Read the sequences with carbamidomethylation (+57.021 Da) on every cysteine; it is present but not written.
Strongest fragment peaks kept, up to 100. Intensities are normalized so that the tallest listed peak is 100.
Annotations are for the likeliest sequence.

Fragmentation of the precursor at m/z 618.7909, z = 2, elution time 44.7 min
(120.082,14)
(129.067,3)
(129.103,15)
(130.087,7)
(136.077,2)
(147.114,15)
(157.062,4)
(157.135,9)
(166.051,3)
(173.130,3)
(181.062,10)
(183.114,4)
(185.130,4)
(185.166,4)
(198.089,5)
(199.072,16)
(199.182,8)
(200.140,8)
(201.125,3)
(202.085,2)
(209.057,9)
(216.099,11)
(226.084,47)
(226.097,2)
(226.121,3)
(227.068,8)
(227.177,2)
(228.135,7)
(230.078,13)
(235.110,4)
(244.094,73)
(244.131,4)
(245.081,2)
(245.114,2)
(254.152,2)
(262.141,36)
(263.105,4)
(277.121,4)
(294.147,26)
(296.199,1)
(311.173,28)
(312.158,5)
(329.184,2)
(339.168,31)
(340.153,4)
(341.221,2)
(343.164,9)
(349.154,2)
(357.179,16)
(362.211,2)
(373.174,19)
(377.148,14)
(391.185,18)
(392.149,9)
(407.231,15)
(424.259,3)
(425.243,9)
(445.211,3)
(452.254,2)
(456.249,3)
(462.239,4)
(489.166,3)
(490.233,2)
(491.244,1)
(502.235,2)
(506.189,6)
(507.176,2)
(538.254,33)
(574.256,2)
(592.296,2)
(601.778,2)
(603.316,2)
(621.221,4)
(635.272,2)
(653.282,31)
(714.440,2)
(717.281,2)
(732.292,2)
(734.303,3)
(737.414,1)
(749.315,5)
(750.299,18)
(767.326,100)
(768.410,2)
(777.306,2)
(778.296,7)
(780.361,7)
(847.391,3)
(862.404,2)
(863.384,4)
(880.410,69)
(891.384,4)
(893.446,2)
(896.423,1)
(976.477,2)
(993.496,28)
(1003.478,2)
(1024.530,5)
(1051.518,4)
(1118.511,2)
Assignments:
mz,ion
147.114,y1
262.141,y2
391.185,y3
538.254,y4
653.282,y5
767.326,y6
880.410,y7
993.496,y8
244.094,b2
357.179,b3
129.103,y1-H2O
130.087,y1-NH3
244.131,y2-H2O
245.114,y2-NH3
373.174,y3-H2O
635.272,y5-H2O
749.315,y6-H2O
750.299,y6-NH3
862.404,y7-H2O
863.384,y7-NH3
976.477,y8-NH3
226.084,b2-H2O
227.068,b2-NH3
339.168,b3-H2O
340.153,b3-NH3
452.254,b4-H2O
216.099,a2
329.184,a3
199.182,int(LL-CO)
200.140,int(NL-CO)
202.085,int(ND-CO)
227.177,int(LL)
228.135,int(NL)
230.078,int(ND)
235.110,int(DF-CO)
245.081,int(ED)
263.105,int(DF)
277.121,int(FE)
341.221,int(NLL)
343.164,int(LND)
377.148,int(NDF)
392.149,int(DFE)
456.249,int(LLND)
490.233,int(LNDF)
506.189,int(NDFE)
507.176,int(DFED)
120.082,Imm-F
Candidate: ENLLNDFEDK
P(correct): 0.99
PTMs: none
Monoisotopic mass: 1235.5670 Da
Precursor error: +0.2 ppm
Intensity explained: 74%
Bond coverage: 8 of 9
Protein match: Sin3 histone deacetylase corepressor complex component SDS3 isoform X1 (LOC113508796, A0A7E5X3A2)
Residues: 158-167
Protein's organism: Trichoplusia ni
Observed mass: 1235.567 Da
Residues whose order the peaks leave open: E1-N2

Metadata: Sample organism: Trichoplusia ni. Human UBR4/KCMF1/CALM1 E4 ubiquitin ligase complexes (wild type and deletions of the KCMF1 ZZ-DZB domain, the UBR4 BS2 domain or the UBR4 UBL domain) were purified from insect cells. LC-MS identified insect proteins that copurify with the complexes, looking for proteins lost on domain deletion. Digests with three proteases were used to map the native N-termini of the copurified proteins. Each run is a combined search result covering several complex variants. Recorded for this sample: strain: High Five cells; material: purified recombinant human UBR4/KCMF1/CALM1 complex with copurified insect proteins; extract: HisTrap affinity and size-exclusion purification. Protease: trypsin. Which instrument and fragmentation? Orbitrap Exploris 480 and HCD.